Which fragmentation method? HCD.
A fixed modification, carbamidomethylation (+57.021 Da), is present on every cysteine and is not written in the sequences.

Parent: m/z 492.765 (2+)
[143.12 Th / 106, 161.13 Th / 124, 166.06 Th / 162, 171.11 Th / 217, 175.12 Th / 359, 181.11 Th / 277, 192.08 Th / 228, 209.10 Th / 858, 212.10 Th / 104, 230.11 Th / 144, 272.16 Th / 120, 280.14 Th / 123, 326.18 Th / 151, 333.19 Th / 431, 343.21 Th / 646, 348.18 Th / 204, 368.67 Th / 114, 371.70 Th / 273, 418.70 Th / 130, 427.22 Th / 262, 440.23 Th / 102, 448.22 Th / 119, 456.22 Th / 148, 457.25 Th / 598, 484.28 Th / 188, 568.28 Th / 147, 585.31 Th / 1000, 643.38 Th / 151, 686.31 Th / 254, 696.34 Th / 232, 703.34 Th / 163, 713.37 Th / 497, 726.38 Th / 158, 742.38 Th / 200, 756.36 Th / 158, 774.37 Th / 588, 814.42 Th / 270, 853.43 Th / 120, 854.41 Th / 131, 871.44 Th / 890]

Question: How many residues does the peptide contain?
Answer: Residues: 9.

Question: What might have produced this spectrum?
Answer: LGTQQNPAR (confidence 0.99)

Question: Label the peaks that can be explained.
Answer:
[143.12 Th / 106 a2, 161.13 Th / 124 ?, 166.06 Th / 162 ?, 171.11 Th / 217 b2, 175.12 Th / 359 y1, 181.11 Th / 277 ?, 192.08 Th / 228 ?, 209.10 Th / 858 ?, 212.10 Th / 104 NP internal, 230.11 Th / 144 TQ internal, 272.16 Th / 120 b3, 280.14 Th / 123 ?, 326.18 Th / 151 y3-NH3, 333.19 Th / 431 ?, 343.21 Th / 646 y3, 348.18 Th / 204 ?, 368.67 Th / 114 ?, 371.70 Th / 273 ?, 418.70 Th / 130 ?, 427.22 Th / 262 y8-H2O++, 440.23 Th / 102 y4-NH3, 448.22 Th / 119 ?, 456.22 Th / 148 ?, 457.25 Th / 598 y4, 484.28 Th / 188 ?, 568.28 Th / 147 y5-NH3, 585.31 Th / 1000 y5, 643.38 Th / 151 ?, 686.31 Th / 254 ?, 696.34 Th / 232 y6-NH3, 703.34 Th / 163 ?, 713.37 Th / 497 y6, 726.38 Th / 158 ?, 742.38 Th / 200 ?, 756.36 Th / 158 ?, 774.37 Th / 588 ?, 814.42 Th / 270 y7, 853.43 Th / 120 y8-H2O, 854.41 Th / 131 y8-NH3, 871.44 Th / 890 y8]

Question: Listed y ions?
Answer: y1, y3, y4, y5, y6, y7 and y8.